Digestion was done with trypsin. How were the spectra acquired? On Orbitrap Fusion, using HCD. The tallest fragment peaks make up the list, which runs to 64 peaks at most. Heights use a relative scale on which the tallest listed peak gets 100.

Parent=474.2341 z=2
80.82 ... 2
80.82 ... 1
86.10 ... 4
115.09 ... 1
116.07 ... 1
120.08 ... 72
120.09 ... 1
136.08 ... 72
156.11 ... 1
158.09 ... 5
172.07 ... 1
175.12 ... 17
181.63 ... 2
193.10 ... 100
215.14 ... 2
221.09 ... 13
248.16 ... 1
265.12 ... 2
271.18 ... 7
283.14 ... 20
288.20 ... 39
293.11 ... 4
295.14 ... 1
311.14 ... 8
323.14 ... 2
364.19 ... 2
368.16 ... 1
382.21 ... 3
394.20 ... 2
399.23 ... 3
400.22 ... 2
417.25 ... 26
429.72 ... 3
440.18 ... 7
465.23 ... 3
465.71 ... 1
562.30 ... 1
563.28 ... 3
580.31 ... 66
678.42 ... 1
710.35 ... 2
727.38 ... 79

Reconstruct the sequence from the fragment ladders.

The neutral mass of the precursor (m/z 474.2341, 2+) is 946.454 Da.

y ions: C-terminus first, starting mass water plus a proton (19.018):
y1 175.12: +156.10 = R
y2 288.20: +113.08 = L/I
y3 417.25: +129.05 = E
y4 580.31: +163.06 = Y
y5 727.38: +147.07 = F
Remaining mass between the last y ion and MH+: 220.08 = possibly G + Y

b ions in order from the N-terminus, measured from a proton (1.007):
b2 221.09: +220.08 = possibly G + Y
b3 368.16: +147.07 = F

That gives <220.08>FYELR; these steps do not settle the rest. Each L may be isoleucine.

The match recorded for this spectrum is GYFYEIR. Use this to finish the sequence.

220.08: GY, 220.085 by calculation
Its calculated mass is 946.455 Da, and the precursor gives 946.454.

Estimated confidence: 99%
Assigned peaks: imm. L/I at 86.10; imm. F at 120.08; imm. Y at 136.08; y1-NH3 at 158.09; y1 at 175.12; a2 at 193.10; b2 at 221.09; int YE-CO at 265.12; y2-NH3 at 271.18; int YF-CO at 283.14; y2 at 288.20; int YE at 293.11; int YF at 311.14; y5(2+) at 364.19; b3 at 368.16; y3-H2O at 399.23; y3-NH3 at 400.22; y3 at 417.25; int FYE at 440.18; precursor-H2O(2+) at 465.23; y4-H2O at 562.30; y4-NH3 at 563.28; y4 at 580.31; y5-NH3 at 710.35; y5 at 727.38